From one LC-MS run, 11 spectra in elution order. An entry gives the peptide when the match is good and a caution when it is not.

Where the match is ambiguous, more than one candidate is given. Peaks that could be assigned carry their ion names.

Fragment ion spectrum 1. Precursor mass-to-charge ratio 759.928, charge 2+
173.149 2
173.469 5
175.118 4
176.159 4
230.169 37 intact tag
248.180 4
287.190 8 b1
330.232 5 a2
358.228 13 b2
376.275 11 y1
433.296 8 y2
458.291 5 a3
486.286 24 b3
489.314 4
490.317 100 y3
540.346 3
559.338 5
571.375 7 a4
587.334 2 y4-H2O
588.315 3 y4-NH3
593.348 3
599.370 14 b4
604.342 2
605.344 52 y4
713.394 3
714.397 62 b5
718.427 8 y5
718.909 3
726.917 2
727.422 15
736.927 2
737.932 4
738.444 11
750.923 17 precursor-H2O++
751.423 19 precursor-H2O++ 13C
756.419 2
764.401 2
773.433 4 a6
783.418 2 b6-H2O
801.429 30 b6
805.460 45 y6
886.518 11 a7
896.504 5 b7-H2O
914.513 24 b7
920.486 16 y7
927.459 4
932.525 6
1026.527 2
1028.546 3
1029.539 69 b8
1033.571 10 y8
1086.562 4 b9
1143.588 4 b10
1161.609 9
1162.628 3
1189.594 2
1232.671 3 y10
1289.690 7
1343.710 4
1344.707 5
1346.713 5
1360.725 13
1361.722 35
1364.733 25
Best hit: (tmt)-GAQLDSIN(deam)GGK(tmt)
ID confidence: 0.99
Calculated monoisotopic mass: 1517.8455 Da

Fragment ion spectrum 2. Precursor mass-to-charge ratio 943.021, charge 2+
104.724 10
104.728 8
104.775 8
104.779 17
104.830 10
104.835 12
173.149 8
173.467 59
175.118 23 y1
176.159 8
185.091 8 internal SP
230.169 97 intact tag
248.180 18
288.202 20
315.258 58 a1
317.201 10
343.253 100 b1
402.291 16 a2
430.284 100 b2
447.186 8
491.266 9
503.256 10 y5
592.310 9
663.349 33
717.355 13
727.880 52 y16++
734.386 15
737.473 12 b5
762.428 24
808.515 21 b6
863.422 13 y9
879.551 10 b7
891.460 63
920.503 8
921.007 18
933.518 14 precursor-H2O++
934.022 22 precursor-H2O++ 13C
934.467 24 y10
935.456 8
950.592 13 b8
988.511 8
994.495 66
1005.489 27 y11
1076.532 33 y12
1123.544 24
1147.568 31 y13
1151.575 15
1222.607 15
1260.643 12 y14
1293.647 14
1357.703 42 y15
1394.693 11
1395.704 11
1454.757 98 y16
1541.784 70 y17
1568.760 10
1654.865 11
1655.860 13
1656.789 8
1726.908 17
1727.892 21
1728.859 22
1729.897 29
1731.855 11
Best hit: (tmt)-ISPPLAAAATGTTGPSSR selected as M+1
ID confidence: 0.99
Calculated monoisotopic mass: 1883.0315 Da

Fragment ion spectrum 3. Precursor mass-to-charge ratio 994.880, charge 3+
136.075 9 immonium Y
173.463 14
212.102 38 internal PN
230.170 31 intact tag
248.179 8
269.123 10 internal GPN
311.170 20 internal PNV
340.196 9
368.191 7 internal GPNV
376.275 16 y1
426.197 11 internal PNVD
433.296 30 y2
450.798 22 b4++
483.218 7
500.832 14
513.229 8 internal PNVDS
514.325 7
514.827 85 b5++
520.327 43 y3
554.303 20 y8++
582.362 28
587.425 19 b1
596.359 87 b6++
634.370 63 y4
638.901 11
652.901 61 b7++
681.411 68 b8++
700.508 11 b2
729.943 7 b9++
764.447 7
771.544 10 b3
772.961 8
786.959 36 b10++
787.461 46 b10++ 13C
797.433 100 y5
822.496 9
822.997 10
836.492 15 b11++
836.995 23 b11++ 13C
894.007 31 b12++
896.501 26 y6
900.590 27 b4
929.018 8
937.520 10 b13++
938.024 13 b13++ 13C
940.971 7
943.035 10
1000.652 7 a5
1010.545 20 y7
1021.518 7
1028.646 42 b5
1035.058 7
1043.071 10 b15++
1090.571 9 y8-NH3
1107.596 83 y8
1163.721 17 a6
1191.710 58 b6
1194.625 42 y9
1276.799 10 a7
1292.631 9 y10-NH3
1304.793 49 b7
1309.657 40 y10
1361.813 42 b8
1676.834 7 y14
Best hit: (tmt)-K(tmt)IAEQYLGPNVDSPNVYNSGK(tmt) selected as M+2
ID confidence: 0.99
Calculated monoisotopic mass: 2979.6274 Da

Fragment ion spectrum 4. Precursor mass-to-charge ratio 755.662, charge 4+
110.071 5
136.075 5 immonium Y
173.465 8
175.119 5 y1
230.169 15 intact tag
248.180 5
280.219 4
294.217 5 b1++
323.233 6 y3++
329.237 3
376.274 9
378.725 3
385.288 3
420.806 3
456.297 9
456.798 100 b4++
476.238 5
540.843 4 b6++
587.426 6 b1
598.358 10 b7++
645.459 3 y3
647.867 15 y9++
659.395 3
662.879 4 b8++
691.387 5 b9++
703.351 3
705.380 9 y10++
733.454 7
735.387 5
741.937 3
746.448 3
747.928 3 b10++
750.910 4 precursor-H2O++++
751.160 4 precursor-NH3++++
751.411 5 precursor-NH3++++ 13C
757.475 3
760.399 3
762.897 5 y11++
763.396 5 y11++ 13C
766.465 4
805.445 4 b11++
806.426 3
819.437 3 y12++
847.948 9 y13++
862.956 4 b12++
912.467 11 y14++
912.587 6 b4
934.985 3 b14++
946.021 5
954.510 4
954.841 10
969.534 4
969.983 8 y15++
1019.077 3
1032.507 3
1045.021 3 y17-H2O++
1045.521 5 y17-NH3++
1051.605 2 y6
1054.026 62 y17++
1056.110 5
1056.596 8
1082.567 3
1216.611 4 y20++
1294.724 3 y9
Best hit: (tmt)-K(tmt)PIDPADEGLDDSGVYQDLK(tmt)R selected as M+1
ID confidence: 0.99
Calculated monoisotopic mass: 3017.6278 Da

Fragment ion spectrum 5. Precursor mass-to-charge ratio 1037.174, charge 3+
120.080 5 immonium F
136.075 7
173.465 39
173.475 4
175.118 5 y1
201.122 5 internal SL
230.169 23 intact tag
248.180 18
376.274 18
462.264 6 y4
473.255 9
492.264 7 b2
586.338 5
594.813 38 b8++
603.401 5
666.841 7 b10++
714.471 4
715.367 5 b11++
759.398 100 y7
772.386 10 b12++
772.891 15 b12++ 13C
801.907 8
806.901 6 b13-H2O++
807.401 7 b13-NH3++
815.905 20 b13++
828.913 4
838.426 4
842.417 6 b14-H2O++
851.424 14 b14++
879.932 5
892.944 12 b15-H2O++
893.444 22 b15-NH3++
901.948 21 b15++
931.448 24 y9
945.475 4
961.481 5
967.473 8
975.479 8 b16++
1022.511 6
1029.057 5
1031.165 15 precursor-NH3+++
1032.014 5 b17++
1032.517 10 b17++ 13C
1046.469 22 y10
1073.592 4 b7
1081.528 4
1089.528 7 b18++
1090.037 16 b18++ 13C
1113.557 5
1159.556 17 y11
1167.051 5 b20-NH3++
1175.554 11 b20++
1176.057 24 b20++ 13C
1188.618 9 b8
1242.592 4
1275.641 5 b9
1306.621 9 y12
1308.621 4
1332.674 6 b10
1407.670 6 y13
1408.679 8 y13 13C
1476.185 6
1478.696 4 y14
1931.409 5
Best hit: (tmt)-FDRPQSLDSGPNSATFLN(deam)GDPAESLSR selected as M+1
ID confidence: 0.90
Calculated monoisotopic mass: 3107.4999 Da

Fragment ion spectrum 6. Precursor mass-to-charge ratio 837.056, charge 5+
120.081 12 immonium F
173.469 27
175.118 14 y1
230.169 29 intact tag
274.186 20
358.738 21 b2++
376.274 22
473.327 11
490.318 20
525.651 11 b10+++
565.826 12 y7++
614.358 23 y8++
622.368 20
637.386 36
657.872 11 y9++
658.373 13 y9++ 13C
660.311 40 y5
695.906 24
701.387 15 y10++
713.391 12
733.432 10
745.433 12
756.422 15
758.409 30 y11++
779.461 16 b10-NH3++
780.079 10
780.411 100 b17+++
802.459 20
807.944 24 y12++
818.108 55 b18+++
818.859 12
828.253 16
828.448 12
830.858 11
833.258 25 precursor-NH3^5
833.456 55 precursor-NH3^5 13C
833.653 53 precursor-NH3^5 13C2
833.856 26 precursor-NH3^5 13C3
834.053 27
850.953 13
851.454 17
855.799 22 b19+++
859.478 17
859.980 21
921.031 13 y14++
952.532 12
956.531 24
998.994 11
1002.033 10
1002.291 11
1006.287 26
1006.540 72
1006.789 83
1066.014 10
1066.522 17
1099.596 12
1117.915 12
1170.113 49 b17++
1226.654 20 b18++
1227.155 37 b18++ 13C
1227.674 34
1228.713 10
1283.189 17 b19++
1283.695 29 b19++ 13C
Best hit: (tmt)-K(tmt)ELGTFGNLRPC(cam)SFASDLLVNSSPLK(tmt)PEVC(cam)R selected as M+2
ID confidence: 0.85
Calculated monoisotopic mass: 4178.2589 Da

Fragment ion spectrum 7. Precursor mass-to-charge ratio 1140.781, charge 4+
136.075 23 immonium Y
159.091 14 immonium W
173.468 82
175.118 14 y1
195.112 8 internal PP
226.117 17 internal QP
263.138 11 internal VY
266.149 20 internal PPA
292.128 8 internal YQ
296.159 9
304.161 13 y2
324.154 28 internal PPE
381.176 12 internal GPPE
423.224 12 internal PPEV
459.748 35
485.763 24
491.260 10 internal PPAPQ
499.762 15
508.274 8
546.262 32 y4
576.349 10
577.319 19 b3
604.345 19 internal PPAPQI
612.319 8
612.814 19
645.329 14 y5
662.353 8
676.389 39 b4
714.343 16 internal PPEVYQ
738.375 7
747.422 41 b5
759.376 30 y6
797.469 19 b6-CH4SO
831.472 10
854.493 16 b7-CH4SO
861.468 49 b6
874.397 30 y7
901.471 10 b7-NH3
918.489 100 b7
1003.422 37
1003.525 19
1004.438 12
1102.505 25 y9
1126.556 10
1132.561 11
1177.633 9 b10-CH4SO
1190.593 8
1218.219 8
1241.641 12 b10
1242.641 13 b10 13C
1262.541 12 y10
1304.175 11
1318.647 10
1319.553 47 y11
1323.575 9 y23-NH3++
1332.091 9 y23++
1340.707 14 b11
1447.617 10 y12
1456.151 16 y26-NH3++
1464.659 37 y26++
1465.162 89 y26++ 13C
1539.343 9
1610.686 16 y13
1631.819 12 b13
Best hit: (tmt)-M(ox)SIVANGPPEVYQPPAPQIGGLGDWEYQGC(cam)VEDNVNQER selected as M+1
ID confidence: 0.70
Alternatives: (tmt)-M(ox)SIVANGPPEVYQPPAPQ(deam)IGGLGDWEYQGC(cam)VEDNVNQER - 0.10; (tmt)-M(ox)SIVANGPPEVYQ(deam)PPAPQIGGLGDWEYQGC(cam)VEDNVNQER - 0.10

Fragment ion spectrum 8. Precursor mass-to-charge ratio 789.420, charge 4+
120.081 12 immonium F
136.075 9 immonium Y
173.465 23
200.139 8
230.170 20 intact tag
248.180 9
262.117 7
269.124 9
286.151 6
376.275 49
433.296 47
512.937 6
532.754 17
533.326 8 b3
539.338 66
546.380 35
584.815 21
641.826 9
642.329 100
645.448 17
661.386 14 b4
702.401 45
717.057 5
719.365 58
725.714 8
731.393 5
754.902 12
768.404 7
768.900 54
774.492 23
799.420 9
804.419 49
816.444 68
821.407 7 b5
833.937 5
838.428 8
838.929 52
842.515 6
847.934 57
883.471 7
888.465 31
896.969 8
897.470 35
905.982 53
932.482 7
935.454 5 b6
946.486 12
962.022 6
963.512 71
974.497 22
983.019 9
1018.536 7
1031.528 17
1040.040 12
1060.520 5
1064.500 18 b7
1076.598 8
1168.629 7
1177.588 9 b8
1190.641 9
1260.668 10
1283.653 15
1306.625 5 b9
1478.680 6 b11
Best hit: (tmt)-FGVQC(cam)NELEDGIEVIGK(tmt)PYQELR selected as M+3
ID confidence: 0.50

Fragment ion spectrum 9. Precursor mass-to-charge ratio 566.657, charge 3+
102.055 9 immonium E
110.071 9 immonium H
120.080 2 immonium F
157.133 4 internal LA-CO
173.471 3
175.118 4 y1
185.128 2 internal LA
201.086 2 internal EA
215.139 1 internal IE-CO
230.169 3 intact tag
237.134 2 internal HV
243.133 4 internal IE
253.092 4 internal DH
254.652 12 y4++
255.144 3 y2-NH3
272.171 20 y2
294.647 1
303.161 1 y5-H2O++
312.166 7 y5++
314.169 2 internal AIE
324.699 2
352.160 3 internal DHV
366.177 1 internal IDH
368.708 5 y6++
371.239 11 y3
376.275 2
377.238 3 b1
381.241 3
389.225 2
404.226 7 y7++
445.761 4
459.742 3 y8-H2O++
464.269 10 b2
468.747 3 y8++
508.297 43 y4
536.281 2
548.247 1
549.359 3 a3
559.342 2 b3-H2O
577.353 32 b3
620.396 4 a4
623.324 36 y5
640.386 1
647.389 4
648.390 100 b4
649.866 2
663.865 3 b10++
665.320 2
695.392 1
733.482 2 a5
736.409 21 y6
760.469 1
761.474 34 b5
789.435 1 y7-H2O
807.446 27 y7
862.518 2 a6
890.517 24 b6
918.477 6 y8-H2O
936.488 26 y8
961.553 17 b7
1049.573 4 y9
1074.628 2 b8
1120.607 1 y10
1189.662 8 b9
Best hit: (tmt)-FSLAIEAIDHVPR selected as M+1
ID confidence: 0.99
Calculated monoisotopic mass: 1695.9511 Da

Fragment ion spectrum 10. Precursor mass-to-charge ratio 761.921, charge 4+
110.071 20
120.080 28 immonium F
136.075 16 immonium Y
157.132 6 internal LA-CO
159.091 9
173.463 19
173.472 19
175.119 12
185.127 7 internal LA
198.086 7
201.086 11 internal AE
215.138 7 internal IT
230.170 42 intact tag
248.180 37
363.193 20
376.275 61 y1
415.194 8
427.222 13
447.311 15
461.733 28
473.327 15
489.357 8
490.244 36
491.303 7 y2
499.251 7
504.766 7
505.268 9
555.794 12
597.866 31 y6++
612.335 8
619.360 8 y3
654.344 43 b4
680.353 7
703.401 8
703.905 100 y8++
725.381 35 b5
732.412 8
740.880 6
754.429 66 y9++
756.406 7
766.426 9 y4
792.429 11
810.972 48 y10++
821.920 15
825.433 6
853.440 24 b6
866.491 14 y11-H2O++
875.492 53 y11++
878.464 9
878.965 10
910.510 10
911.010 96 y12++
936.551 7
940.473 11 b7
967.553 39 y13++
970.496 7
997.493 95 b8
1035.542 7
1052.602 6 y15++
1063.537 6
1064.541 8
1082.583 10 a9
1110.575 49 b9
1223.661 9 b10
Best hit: (tmt)-FGGYAQSGLLAEITPDK(tmt)AFQDK(tmt) selected as M+1
ID confidence: 0.99
Calculated monoisotopic mass: 3042.6635 Da

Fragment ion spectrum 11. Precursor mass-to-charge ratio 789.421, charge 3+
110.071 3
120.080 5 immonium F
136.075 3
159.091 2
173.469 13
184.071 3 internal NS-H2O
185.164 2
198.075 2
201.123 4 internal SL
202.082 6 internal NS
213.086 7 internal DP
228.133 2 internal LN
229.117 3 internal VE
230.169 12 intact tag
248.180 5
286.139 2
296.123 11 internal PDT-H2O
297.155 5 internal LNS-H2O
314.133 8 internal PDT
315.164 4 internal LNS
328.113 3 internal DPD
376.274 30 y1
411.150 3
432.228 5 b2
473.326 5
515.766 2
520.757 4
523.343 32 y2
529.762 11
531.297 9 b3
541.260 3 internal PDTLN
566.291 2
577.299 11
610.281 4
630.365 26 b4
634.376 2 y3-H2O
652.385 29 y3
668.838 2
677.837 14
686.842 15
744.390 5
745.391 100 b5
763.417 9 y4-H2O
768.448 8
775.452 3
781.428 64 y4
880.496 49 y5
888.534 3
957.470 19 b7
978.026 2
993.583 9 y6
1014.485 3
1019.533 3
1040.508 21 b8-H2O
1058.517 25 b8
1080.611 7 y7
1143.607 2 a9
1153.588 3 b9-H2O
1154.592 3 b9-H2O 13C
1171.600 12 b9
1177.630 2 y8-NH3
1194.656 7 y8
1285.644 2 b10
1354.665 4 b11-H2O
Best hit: (tmt)-SDVVDPDTLNSLVEEFK(tmt) selected as M+1
ID confidence: 0.99
Calculated monoisotopic mass: 2364.2466 Da

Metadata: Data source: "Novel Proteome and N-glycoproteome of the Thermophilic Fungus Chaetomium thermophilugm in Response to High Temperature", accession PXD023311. Sample origin: Thermochaetoides thermophila. Experimental condition: strain: CGMCC 3.17990; material: mycelium; medium: CCM medium; time: 3 days growth; temperature: 30, 50 and 55 °C mixed in one TMT set; fraction: 11. Protease for the digest: trypsin. Instrument: Q Exactive Plus, HCD.